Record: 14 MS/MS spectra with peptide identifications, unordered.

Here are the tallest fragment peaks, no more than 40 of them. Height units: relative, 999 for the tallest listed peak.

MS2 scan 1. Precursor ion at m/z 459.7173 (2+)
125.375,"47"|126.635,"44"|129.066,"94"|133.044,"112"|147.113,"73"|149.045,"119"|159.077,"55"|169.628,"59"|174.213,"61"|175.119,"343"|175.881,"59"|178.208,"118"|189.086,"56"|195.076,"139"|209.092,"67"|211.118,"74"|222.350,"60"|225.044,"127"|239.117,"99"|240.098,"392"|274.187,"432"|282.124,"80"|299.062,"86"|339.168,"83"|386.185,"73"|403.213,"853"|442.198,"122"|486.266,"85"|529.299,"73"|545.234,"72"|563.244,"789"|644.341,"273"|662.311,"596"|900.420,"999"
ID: QQVC[Carbamidomethyl]PMR
Confidence: 95%
PTMs: carbamidomethylation on C4 | Elemental formula: C36H63N13O11S2 | Mass error: -1.2 ppm
Fragment ions:
y3: 403.213
y4: 563.244
y5: 662.311
b2-NH3: 240.098
y1: 175.119
Imm-C(cam): 133.044
b2-H2O: 239.117
b3-NH3: 339.168
y4²⁺: 282.124
y3-NH3: 386.185
y4-H2O: 545.234

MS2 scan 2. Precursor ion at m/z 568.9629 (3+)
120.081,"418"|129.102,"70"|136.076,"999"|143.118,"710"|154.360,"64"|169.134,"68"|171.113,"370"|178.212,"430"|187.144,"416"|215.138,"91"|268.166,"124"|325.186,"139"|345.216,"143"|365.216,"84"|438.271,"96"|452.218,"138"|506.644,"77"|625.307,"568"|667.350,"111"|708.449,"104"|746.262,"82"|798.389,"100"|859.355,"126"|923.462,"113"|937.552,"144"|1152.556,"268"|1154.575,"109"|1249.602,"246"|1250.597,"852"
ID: AVATLPPEQMFELMK
Confidence: 90%
PTMs: none | Elemental formula: C77H125N17O22S2 | Mass error: +2.5 ppm
Fragment ions:
a2: 143.118
y10²⁺: 625.307
Imm-F: 120.081
int(TL-CO): 187.144
b2: 171.113
y9: 1152.556
y10: 1249.602
b4-H2O: 325.186
int(PPEQ): 452.218
y5: 667.350
y6: 798.389
b5-H2O: 438.271
int(TL): 215.138
y1-H2O: 129.102

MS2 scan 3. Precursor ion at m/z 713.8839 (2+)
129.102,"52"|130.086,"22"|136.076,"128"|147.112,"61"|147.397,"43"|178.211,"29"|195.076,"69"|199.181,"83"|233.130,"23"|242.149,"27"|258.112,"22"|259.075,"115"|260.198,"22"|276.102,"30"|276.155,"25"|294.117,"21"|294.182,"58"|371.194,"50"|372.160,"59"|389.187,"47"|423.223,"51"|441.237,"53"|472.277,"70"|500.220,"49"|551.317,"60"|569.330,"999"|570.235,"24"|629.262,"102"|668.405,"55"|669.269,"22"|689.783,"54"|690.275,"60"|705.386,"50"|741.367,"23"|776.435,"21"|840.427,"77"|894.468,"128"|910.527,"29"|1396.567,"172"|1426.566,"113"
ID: QM[Oxidation]LQELVPPVEK
Confidence: 99%
PTMs: oxidation on M2 | Elemental formula: C63H107N15O20S | Mass error: -0.4 ppm
Fragment ions:
y5: 569.330
b2-NH3: 259.075
b5-NH3: 629.262
b7-H2O: 840.427
y4: 472.277
y1: 147.112
y5-H2O: 551.317
b3-NH3: 372.160
int(VPP): 294.182
y6: 668.405
y1-H2O: 129.102
int(PPVE): 423.223
int(LQE): 371.194
b4-NH3: 500.220
b3: 389.187
b2: 276.102
y8: 910.527
int(LQ): 242.149
y2: 276.155
b6-H2O: 741.367
y1-NH3: 130.086

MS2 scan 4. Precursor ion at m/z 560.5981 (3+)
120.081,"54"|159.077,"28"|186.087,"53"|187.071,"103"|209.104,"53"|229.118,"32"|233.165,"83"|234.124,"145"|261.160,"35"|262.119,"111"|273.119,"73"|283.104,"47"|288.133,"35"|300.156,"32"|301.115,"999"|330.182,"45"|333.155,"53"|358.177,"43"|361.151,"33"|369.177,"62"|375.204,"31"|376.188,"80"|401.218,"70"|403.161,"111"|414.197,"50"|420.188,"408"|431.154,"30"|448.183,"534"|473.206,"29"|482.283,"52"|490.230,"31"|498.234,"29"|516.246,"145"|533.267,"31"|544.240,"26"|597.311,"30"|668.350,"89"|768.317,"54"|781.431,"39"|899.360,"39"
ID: AHEDLSDMLADHVAR
Confidence: 90%
PTMs: none | Elemental formula: C69H110N22O25S | Mass error: -0.5 ppm
Fragment ions:
y6: 668.350
b7: 768.317
b2: 209.104
y4: 482.283
b8: 899.360
y7: 781.431
y5: 597.311

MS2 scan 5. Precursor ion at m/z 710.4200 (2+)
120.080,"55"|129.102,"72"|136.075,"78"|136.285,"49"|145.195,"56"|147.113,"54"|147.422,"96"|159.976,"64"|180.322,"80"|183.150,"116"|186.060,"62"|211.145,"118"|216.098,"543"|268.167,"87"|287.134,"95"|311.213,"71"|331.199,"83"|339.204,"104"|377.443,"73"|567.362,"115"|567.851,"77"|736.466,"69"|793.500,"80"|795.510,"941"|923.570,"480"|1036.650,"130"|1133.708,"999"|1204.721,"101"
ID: SQAPLGAPLILSPR
Confidence: 90%
PTMs: none | Elemental formula: C64H110N18O18 | Mass error: +0.6 ppm
Fragment ions:
y11: 1133.708
y7: 795.510
b2: 216.098
y9: 923.570
y10: 1036.650
int(PL): 211.145
int(PL-CO): 183.150
y11²⁺: 567.362
int(APLG): 339.204
b3: 287.134
int(PLG): 268.167

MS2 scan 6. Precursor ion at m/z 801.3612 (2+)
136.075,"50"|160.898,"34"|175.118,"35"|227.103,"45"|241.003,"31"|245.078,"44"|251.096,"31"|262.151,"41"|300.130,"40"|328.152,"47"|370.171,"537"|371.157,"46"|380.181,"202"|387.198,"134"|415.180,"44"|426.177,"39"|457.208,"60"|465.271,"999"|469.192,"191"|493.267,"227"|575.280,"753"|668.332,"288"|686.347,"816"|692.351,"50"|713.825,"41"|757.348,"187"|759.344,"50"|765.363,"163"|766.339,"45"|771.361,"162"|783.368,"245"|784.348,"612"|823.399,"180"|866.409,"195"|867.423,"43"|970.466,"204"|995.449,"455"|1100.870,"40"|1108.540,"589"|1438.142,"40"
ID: [Gln->pyro-Glu]-QLEDYFMTDTISR
Confidence: 90%
PTMs: cyclisation to pyroglutamate on the N-terminus | Elemental formula: C70H104N16O25S | Mass error: -0.0 ppm
Fragment ions:
y8: 970.466
b4: 469.192
y7: 823.399
Imm-Y: 136.075
y6: 692.351
y2: 262.151
y1: 175.118

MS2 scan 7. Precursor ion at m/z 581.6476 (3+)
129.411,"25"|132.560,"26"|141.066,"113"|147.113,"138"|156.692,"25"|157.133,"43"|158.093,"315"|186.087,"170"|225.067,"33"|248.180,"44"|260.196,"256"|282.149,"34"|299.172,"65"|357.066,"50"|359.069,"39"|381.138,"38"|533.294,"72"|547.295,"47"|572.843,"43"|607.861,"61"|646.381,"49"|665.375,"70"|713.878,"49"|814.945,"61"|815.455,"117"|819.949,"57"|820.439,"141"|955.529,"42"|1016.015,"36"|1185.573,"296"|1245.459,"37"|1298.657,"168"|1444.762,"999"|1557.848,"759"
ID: NAIDDAIREVLTGDLK
Confidence: 99%
PTMs: none | Elemental formula: C74H127N21O27 | Mass error: -0.0 ppm
Fragment ions:
y13: 1444.762
y14: 1557.848
a2: 158.093
y2: 260.196
b2: 186.087
y1: 147.113
y5: 533.294
y12²⁺: 665.375
b3: 299.172
y11²⁺: 607.861
y15²⁺: 814.945
y6: 646.381
y13-H2O²⁺: 713.878
b3-NH3: 282.149

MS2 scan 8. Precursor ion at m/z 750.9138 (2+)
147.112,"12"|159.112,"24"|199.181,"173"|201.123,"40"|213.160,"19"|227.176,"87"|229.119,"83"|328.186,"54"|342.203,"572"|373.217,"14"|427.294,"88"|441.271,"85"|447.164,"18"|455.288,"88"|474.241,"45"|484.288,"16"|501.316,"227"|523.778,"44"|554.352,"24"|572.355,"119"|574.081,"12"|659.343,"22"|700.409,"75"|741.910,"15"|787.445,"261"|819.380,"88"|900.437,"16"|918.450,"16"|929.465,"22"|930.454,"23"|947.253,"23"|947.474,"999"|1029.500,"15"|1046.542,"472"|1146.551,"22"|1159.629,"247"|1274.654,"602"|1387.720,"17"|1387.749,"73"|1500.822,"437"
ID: LLDLVC[Carbamidomethyl]SQAPTRK
Confidence: 99%
PTMs: carbamidomethylation on C6 | Elemental formula: C64H113N19O20S | Mass error: +0.0 ppm
Fragment ions:
y8: 947.474
y11: 1274.654
b3: 342.203
y9: 1046.542
p: 1500.822
y7: 787.445
y10: 1159.629
y4: 501.316
a2: 199.181
y5: 572.355
b4: 455.288
a4: 427.294
b2: 227.176
int(LDLV): 441.271
int(LD): 229.119
y6: 700.409
y12: 1387.749
int(DLV): 328.186
y8²⁺: 474.241
y9²⁺: 523.778
int(LD-CO): 201.123
b5: 554.352
y8-NH3: 930.454
b8: 929.465
int(LV): 213.160
int(C[Carbamidomethyl]SQA): 447.164
y4-NH3: 484.288
p-H2O²⁺: 741.910
y9-NH3: 1029.500
y1: 147.112

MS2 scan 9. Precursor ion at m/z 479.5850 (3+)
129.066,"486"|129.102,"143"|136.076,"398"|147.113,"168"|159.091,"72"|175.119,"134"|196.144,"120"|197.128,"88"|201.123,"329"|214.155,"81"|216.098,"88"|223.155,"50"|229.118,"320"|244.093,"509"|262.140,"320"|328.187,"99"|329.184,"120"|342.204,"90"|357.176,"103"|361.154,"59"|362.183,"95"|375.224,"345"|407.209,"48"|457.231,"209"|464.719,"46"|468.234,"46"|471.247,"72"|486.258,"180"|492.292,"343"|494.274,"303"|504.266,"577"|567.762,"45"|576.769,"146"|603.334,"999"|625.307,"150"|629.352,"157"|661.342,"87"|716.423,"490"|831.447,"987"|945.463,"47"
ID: QLHLDSNHGFIR
Confidence: 90%
PTMs: none | Elemental formula: C63H97N21O18 | Mass error: +0.8 ppm
Fragment ions:
b4: 492.292
y5: 629.352
y1: 175.119
b3-NH3: 362.183
a2: 214.155
y7-NH3²⁺: 407.209
b8: 945.463
b8-NH3²⁺: 464.719

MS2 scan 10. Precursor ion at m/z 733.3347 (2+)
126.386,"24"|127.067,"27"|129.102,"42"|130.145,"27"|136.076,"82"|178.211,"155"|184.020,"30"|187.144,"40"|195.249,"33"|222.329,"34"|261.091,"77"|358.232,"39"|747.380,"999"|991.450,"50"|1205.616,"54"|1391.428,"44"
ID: METLEDPPTYNR
Confidence: 90%
PTMs: none | Elemental formula: C62H96N16O23S | Mass error: -0.4 ppm
Fragment ions:
y6: 747.380
Imm-Y: 136.076
b2: 261.091
y8: 991.450

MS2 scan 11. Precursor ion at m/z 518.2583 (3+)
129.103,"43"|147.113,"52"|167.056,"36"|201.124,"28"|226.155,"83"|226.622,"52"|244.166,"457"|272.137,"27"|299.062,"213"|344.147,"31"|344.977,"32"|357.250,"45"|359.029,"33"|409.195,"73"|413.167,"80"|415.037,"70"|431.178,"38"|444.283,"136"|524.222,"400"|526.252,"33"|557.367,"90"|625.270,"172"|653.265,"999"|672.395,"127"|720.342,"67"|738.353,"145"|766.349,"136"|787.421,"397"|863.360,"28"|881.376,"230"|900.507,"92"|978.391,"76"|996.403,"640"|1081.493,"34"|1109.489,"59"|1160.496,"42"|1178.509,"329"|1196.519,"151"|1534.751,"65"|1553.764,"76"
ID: DRHDEIDDISLPK
Confidence: 99%
PTMs: none | Elemental formula: C65H105N19O25 | Mass error: +0.1 ppm
Fragment ions:
b5: 653.265
b8: 996.403
y2: 244.166
b4: 524.222
y7: 787.421
b10-H2O: 1178.509
b7: 881.376
a5: 625.270
b10: 1196.519
a6: 738.353
y4: 444.283
b6: 766.349
y6: 672.395
y8: 900.507
y5: 557.367
y2-H2O: 226.155
b8-H2O: 978.391
b3: 409.195
b9: 1109.489
y1: 147.113
y3: 357.250
y1-H2O: 129.103
int(DDIS): 431.178
a9: 1081.493
int(IDD): 344.147
int(IS): 201.124
b7-H2O: 863.360
b2: 272.137

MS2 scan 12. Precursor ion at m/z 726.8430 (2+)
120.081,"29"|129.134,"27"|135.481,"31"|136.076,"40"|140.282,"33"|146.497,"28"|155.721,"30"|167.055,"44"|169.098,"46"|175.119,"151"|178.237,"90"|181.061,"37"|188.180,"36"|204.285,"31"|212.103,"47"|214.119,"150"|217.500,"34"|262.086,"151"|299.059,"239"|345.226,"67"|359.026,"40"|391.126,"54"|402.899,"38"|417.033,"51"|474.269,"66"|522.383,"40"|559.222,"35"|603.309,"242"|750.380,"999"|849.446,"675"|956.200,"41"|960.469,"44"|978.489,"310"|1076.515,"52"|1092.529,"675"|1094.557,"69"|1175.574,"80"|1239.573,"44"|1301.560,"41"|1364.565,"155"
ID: VNM[Oxidation]NEVFEEAVR
Confidence: 99%
PTMs: oxidation on M3 | Elemental formula: C61H97N17O22S | Mass error: -0.0 ppm
Fragment ions:
y6: 750.380
y7: 849.446
y9: 1092.529
y8: 978.489
y5: 603.309
int(NM[Oxidation]): 262.086
y1: 175.119
b2: 214.119
y10-CH4SO: 1175.574
y3: 345.226
y4: 474.269
int(M[Oxidation]NE): 391.126
y10: 1239.573
y8-H2O: 960.469
Imm-F: 120.081

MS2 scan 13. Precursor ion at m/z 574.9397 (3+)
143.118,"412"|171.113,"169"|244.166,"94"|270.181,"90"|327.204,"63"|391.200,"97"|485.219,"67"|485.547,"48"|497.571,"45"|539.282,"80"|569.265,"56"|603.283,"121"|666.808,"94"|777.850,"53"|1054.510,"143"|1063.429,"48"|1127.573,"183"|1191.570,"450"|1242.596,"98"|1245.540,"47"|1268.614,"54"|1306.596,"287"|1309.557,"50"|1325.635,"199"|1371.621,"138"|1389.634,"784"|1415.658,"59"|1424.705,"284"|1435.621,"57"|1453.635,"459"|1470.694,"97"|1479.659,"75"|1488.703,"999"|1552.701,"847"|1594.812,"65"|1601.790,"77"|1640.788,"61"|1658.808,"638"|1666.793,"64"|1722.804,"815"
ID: GLVM[Oxidation]DHGTRHPDM[Oxidation]PK
Confidence: 99%
PTMs: oxidation on M4 and oxidation on M13 | Elemental formula: C71H115N23O23S2 | Mass error: -0.3 ppm
Fragment ions:
y13-CH4SO: 1488.703
y13: 1552.701
p: 1722.804
y12-CH4SO: 1389.634
y12: 1453.635
y10: 1191.570
a2: 143.118
y11: 1306.596
y10-CH4SO: 1127.573
b2: 171.113
y9: 1054.510
y5: 603.283
y11-CH4SO: 1242.596
y3: 391.200
b12²⁺: 666.808
y2: 244.166
b3: 270.181
y5-CH4SO: 539.282
y14-CH4SO: 1601.790
b13: 1479.659
y12³⁺: 485.219
y3-CH4SO: 327.204
b13-CH4SO: 1415.658
y12-H2O: 1435.621
p-NH3³⁺: 569.265
b12-CH4SO: 1268.614

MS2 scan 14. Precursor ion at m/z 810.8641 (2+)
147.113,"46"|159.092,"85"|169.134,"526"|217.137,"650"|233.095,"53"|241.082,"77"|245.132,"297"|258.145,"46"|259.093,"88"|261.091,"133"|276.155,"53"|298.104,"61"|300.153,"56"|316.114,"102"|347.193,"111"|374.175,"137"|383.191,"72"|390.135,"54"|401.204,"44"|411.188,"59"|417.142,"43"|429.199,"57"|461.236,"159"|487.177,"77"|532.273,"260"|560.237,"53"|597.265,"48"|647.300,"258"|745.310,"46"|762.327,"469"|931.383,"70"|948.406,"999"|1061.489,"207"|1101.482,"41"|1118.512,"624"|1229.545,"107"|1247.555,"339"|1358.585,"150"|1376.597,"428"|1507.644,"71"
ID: LMEEGLWDDANAEK
Confidence: 99%
PTMs: none | Elemental formula: C69H105N17O26S | Mass error: -0.1 ppm
Fragment ions:
y8: 948.406
a2: 217.137
y10: 1118.512
y7: 762.327
y12: 1376.597
y11: 1247.555
b2: 245.132
y5: 532.273
y6: 647.300
y9: 1061.489
y4: 461.236
y12-H2O: 1358.585
b3: 374.175
int(ME): 261.091
y3: 347.193
y11-H2O: 1229.545
int(EEG): 316.114
int(EE): 259.093
Imm-W: 159.092
int(EE-H2O): 241.082
y13: 1507.644
y8-NH3: 931.383
int(EEG-H2O): 298.104
int(EEGL): 429.199
int(EGL): 300.153
int(MEE): 390.135
int(ME-CO): 233.095
y2: 276.155
b5: 560.237
y2-H2O: 258.145
y1: 147.113
int(WDD): 417.142
y10-NH3: 1101.482

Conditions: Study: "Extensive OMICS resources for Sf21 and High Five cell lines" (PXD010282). Species in the dataset: Spodoptera frugiperda and Trichoplusia ni. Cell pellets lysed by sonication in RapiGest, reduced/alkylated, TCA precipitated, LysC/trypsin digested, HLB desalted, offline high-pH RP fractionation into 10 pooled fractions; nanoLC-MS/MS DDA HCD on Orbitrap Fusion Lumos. Enzyme: trypsin. Processing: isotope clusters collapsed and converted to charge 1; other peaks left as measured.